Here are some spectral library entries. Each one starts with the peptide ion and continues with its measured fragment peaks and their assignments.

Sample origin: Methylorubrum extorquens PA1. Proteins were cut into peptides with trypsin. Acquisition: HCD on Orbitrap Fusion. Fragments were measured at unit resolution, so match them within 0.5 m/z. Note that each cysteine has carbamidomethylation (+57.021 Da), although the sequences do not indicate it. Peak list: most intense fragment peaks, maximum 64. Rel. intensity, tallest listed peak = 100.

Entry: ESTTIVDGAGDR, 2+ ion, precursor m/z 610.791
  689.3|100 y7
  590.3|58 y6
  475.2|49 y5
  383.1|35
  355.1|35
  802.4|28 y8
  690.3|26 y7 iso1
  401.2|25 b4-H2O or y4-NH3
  356.1|18
  365.1|15
  496.2|15
  591.2|14 y6 iso1
  175.1|12 y1
  601.6|11 precursor-H2O(2+)
  514.2|10 b5-H2O
  468.2|10
  347.2|9 y3
  903.6|9 y9
  185.2|9
  298.2|8
  484.8|7
  476.3|7 y5 iso1
  129.2|7
  300.0|7
  215.1|7
  189.2|6 a2
  450.3|6
  221.1|6
  574.6|6
  384.2|6
  419.2|6 b4
  157.1|6 y1-H2O
  171.1|6
  497.2|6
  282.1|6
  699.4|5
  493.7|5
  592.6|5
  589.2|5
  671.4|5
  565.2|5
  402.2|5
  254.0|5
  333.0|5
  803.4|5
  904.5|5 y9 iso1
  187.2|4
  299.0|4
  438.3|4
  584.0|4
  272.2|4 y2-H2O
  217.1|4 b2
  357.1|4
  285.1|4
  199.1|4 b2-H2O
  421.1|4
  469.4|4
  557.3|4
  672.3|4
  186.2|4
  300.8|4
  339.1|4
  294.0|4
  440.2|4
P(correct): 99%

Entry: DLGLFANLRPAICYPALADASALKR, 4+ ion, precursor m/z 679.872
  201.1|100 a2
  773.8|98 y21(3+)
  557.0|66 y11(2+)
  286.0|59 b3
  724.4|49 y20(3+)
  229.0|43 b2
  830.8|41
  831.5|34 y8
  1113.7|31
  760.4|31 y7
  1112.8|28 y11
  832.6|24
  136.2|23 imm(Y)
  671.1|23
  557.8|21
  675.9|21
  473.1|21 y9(2+)
  482.1|21
  881.2|21
  650.4|18
  944.7|18 y9
  399.3|18 b4
  522.6|18
  671.8|18
  811.8|17
  608.0|17
  530.5|17
  120.2|17 imm(F)
  701.0|17 y19(3+)
  371.3|16
  639.1|16
  945.7|15
  603.4|14
  202.1|14
  523.3|14
  653.4|14
  607.3|13
  169.2|13
  774.7|13
  416.3|13 y3
  761.4|13 y7 iso1
  676.8|12
  674.7|12
  287.0|12
  629.0|12
  954.6|11
  1206.7|11
  508.4|11 y10(2+)
  354.1|11
  645.5|11 y6
  581.5|11
  1043.6|11
  418.1|11
  651.4|11
  442.2|10
  502.2|10
  725.1|10
  251.0|10
  1086.8|10
  646.5|9
  962.6|9
  175.1|9 y1
  973.9|9
  654.8|9
P(correct): 99%

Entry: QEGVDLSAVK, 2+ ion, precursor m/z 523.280
  514.6|100 precursor-H2O(2+)
  129.1|45 y1-H2O
  506.3|27
  493.4|26
  632.4|24 y6
  515.3|22
  487.5|21
  633.3|20
  173.0|17
  369.0|17
  751.5|15
  788.6|14 y8
  136.1|14
  200.4|14
  147.2|13 y1
  397.9|13
  276.1|12
  175.1|12
  130.1|12
  505.5|12
  301.2|11
  518.3|11
  512.1|11
  143.1|11
  517.5|11 y5
  190.2|10
  709.1|10
  527.4|10
  572.5|9
  596.2|9
  213.2|9
  557.0|9
  241.3|9 b2-NH3
  406.3|9
  731.5|9 y7
  414.4|9 b4
  783.4|9 b8-NH3
  471.2|8
  430.3|8
  404.4|8 y4
  686.2|8
  362.4|8
  303.2|8
  619.9|8
  284.1|8
  302.2|8
  539.8|8
  786.9|8
  385.8|8
  351.2|8
  511.4|8 b5-H2O
  513.0|8
  822.5|8
  272.1|8
  429.0|8
  317.2|8 y3
  423.4|7
  782.4|7 b8-H2O
  244.0|7
  468.6|7
  603.4|7
  614.7|7
  634.4|7
  531.0|7
P(correct): 99%